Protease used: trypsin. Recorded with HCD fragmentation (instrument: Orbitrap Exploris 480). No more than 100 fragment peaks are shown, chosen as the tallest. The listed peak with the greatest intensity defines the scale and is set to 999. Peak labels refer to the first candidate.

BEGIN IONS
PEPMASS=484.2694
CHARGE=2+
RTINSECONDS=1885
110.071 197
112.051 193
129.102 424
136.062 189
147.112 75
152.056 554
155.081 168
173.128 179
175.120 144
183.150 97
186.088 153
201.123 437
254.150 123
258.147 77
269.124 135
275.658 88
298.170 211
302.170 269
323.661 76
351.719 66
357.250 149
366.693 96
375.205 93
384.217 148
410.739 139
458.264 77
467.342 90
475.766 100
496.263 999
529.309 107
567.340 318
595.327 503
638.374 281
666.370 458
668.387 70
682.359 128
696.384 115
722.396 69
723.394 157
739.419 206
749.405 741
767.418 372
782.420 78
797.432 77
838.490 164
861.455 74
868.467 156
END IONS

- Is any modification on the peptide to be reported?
  No, nothing to report.

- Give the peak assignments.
  y1	175.120
y4	496.263
y6	666.370
y7	767.418
y7²⁺	384.217
y8	868.467
b2	201.123
b3	302.170
y7-H2O	749.405
y7-H2O²⁺	375.205
a2	173.128
internal-IGS	258.147
immonium H	110.071

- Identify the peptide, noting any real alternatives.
  VTTIGSPHR
Probability correct: 95%

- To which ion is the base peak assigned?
  The annotation at m/z 496.263 is y4, which stands for the last 4 residues (SPHR), charge 1+.

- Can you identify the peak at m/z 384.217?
  m/z 384.217 is labelled y7²⁺, which refers to the last 7 residues (TIGSPHR), charge 2+.